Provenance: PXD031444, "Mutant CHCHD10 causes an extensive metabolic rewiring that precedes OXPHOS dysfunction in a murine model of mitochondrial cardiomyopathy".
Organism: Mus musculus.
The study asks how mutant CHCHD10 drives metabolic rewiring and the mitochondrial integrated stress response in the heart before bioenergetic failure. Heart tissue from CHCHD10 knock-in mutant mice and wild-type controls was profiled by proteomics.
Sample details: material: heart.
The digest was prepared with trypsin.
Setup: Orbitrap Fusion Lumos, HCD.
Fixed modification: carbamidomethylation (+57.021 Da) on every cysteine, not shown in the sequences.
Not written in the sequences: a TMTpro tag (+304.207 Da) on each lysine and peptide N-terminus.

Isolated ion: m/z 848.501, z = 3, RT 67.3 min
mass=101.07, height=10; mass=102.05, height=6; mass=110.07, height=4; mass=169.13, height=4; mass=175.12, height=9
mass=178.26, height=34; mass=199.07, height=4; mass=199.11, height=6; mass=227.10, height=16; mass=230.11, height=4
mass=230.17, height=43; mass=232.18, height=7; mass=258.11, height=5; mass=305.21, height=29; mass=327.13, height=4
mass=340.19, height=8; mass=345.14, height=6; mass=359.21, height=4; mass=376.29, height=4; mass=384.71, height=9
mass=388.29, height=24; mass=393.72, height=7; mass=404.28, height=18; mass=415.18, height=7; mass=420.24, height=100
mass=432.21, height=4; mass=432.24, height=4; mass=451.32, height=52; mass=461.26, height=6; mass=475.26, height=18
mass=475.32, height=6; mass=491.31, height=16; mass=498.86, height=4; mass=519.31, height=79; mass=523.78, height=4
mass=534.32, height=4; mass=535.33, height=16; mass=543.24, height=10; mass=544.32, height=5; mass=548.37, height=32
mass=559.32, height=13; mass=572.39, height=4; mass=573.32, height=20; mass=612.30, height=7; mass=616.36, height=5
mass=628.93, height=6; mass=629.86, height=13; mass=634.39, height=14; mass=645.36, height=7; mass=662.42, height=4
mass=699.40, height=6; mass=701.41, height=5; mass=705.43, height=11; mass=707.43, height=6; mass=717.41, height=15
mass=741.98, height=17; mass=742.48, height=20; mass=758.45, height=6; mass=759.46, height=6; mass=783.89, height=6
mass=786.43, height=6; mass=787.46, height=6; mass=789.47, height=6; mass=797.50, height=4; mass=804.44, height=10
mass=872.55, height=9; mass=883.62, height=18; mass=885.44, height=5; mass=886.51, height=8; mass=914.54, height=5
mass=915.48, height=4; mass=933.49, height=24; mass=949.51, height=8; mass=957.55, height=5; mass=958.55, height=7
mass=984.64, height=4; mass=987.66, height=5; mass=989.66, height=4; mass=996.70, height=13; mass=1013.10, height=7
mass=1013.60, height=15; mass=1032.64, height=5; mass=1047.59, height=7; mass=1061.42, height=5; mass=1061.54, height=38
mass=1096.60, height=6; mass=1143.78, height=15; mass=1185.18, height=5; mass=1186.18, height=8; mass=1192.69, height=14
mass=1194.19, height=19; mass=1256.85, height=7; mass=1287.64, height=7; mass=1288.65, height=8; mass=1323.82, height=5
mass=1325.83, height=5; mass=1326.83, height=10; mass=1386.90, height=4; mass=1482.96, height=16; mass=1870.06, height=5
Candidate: DVPTSEQPELFLKK, confident
Mods: only the fixed ones; Molecular formula: C98[13C]21H194N20[15N]6O33; Theoretical neutral mass: 2542.4828 Da; Bond coverage: 12 of 13; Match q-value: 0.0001; Protein match: Serine/threonine-protein phosphatase 2A 56 kDa regulatory subunit epsilon isoform (Ppp2r5e, Q61151); Location: 53-66; Protein's organism: Mus musculus; Observed mass: 2542.481 Da
Fragment assignments: 101.07 [imm. Q]; 102.05 [imm. E]; 199.11 [internal-PT]; 227.10 [internal-PE]; 230.11 [internal-EQ-CO]; 258.11 [internal-EQ]; 305.21 [whole tag]; 327.13 [internal-SEQ-H2O]; 340.19 [internal-PEL]; 345.14 [internal-SEQ]; 415.18 [internal-PTSE]; 420.24 [b1]; 451.32 [y1]; 491.31 [a2]; 498.86 [y3(2+)]; 519.31 [b2]; 543.24 [internal-PTSEQ]; 572.39 [y4(2+)]; 616.36 [b3]; 628.93 [y5(2+)]; 699.40 [b4-H2O]; 717.41 [b4]; 741.98 [y7(2+)]; 742.48 [y7(2+) 13C]; 786.43 [b5-H2O]; 797.50 [y8-NH3(2+)]; 804.44 [b5]; 883.62 [y2]; 915.48 [b6-H2O]; 933.49 [b6]; 996.70 [y3]; 1013.10 [y12(2+)]; 1013.60 [y12(2+) 13C]; 1032.64 [internal-PELFLK]; 1061.54 [b7]; 1143.78 [y4]; 1256.85 [y5]; 1287.64 [b9]; 1288.65 [b9 13C]; 1482.96 [y7]
Likely also present: VMVATQQEM[+15.9949]MDAQLTLQQR, charge 3, m/z 847.77; its peaks: 175.12 [y1]; 535.33 [b2]; 544.32 [y4]; 634.39 [b3]; 645.36 [y5]; 705.43 [b4]; 758.45 [y6]; 886.51 [y7]; 957.55 [y8]